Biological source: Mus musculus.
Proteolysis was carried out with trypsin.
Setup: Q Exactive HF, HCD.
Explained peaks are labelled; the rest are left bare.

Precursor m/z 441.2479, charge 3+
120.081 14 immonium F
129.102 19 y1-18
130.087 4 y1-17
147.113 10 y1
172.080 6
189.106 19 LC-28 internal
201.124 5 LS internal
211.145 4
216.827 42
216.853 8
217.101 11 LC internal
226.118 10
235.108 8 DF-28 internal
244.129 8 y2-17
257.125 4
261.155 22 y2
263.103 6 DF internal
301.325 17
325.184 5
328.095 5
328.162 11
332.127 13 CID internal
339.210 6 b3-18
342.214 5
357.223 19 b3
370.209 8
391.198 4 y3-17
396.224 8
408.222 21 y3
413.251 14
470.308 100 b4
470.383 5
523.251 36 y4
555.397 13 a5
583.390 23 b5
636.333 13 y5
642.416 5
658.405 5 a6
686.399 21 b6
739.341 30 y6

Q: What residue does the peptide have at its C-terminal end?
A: Lysine [K].

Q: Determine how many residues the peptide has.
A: 11 amino acid residues.

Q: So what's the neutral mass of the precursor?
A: From (m/z − 1.00728) × 3 we get 1320.722 Da.

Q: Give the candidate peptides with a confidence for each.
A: RLSLLCIDFNK [secure]

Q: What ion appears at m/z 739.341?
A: The ion observed at m/z 739.341 is y6. It represents the last 6 residues (CIDFNK), charge 1+.